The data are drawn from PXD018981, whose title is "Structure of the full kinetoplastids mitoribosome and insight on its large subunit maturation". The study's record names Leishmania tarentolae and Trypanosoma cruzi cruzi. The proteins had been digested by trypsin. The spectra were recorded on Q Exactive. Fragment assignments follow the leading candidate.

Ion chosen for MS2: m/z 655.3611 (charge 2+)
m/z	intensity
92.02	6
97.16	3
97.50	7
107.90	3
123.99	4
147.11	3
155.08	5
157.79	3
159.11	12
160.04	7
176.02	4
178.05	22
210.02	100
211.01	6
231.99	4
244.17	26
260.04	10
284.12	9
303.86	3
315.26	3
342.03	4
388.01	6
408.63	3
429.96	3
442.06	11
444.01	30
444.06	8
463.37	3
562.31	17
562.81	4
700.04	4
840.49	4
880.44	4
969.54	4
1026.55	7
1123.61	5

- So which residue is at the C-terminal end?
  It is lysine (K).

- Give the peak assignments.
  147.11 -> y1, 244.17 -> y2, 840.49 -> y7, 969.54 -> y8, 1026.55 -> y9, 1123.61 -> y10, 562.31 -> y10 2+, 159.11 -> a2, 284.12 -> int. PGE

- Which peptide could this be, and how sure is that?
  SVPGEWLSPIPK, probability 0.99

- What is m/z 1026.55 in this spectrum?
  The identity of the m/z 1026.55 peak is y9: the last 9 residues (GEWLSPIPK), charge 1+.